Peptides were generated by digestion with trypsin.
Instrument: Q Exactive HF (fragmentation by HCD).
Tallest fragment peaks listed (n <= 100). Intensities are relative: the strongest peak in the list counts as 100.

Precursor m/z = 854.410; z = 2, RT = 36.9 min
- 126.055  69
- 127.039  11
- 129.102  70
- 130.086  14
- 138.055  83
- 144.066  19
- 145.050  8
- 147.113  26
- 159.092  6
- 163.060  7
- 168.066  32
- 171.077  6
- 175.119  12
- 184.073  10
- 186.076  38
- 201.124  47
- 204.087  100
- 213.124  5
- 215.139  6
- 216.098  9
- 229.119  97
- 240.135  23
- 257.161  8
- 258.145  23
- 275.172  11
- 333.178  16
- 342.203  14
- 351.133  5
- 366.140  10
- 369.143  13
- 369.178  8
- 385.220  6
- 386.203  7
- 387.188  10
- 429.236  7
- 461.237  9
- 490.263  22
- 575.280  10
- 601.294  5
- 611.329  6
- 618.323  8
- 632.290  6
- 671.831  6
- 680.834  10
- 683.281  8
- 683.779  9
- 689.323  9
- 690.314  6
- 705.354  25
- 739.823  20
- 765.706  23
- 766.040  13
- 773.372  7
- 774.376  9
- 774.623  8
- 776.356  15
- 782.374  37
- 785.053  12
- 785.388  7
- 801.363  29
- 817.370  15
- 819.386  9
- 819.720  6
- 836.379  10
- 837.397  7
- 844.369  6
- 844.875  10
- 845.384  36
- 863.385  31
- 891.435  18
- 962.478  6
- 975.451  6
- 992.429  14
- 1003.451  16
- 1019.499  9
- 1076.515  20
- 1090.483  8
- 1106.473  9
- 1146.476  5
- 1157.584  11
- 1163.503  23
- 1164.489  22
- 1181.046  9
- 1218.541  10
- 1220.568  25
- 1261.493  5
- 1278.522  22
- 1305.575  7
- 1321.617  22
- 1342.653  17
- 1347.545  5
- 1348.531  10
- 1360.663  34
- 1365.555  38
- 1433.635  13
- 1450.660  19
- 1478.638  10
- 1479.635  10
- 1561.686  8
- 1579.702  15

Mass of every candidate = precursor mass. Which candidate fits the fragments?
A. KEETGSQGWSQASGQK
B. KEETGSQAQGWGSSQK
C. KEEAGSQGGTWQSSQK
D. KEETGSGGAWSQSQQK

KEETGSGGAWSQSQQK, option D. Matched b and y ions stand at 20 for A, 12 for B, 10 for C and 23 for D.

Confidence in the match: near certain, 99%
Fragment annotation:
- y1+, 147.113
- y2+, 275.172
- y4+, 490.263
- y5+, 618.323
- y6+, 705.354
- y7+, 891.435
- y8+, 962.478
- y9+, 1019.499
- y10+, 1076.515
- y12+, 1220.568
- y13+, 1321.617
- y14+, 1450.660
- y15+, 1579.702
- b2+, 258.145
- b3+, 387.188
- b6+, 632.290
- b9+, 817.370
- b10+, 1003.451
- b11+, 1090.483
- b12+, 1218.541
- b13+, 1305.575
- b14+, 1433.635
- b15+, 1561.686
- y1-H2O+, 129.102
- y1-NH3+, 130.086
- y2-H2O+, 257.161
- y3-H2O+, 385.220
- y3-NH3+, 386.203
- y5-NH3+, 601.294
- b2-H2O+, 240.135
- b3-H2O+, 369.178
- a10+, 975.451
- imm W, 159.092